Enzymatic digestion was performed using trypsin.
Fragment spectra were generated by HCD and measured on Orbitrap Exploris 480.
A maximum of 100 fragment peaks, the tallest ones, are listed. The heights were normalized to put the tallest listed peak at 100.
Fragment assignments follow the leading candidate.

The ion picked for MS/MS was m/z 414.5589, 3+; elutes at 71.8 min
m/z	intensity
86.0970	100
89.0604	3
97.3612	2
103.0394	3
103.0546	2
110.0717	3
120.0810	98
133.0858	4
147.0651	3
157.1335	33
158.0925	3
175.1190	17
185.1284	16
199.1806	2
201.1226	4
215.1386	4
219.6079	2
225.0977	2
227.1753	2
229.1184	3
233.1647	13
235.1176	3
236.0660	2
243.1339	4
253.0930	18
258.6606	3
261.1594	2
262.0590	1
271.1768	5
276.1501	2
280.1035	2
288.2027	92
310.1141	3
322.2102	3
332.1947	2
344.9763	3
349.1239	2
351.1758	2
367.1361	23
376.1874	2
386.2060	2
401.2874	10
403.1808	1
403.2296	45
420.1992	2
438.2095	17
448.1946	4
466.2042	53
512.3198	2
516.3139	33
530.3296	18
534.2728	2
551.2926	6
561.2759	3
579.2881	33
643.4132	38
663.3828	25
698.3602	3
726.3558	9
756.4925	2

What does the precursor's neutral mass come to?
1240.655 Da, which is the difference m/z − 1.00728 multiplied by 3.

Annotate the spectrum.
175.1190 y_1 +R; 288.2027 y_2 +L; 403.2296 y_3 +D; 516.3139 y_4 +I; 258.6606 y_4^2; 663.3828 y_5 +F; 332.1947 y_5^2; 253.0930 b_2 +DH; 310.1141 b_3 +G; 367.1361 b_4 +G; 466.2042 b_5 +V; 579.2881 b_6 +L; 726.3558 b_7 +F; 158.0925 y_1-NH3; 271.1768 y_2-NH3; 386.2060 y_3-NH3; 349.1239 b_4-H2O; 448.1946 b_5-H2O; 561.2759 b_6-H2O; 225.0977 a_2; 438.2095 a_5; 551.2926 a_6; 698.3602 a_7; 201.1226 int. ID-CO; 229.1184 int. ID; 233.1647 int. LF-CO; 261.1594 int. LF; 351.1758 int. HGGV; 376.1874 int. FID; 86.0970 imm. L/I; 110.0717 imm. H; 120.0810 imm. F

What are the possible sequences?
DHGGVLFIDLR, 99%

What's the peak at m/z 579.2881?
m/z 579.2881, ion b_6, the first 6 residues (DHGGVL), charge 1+.

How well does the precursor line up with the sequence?
The theoretical value, m/z 414.5594, yields a relative error of -1.2 ppm.

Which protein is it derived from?
Aspartate--tRNA(Asp/Asn) ligase (aspS, A1B431), residues 32 to 42.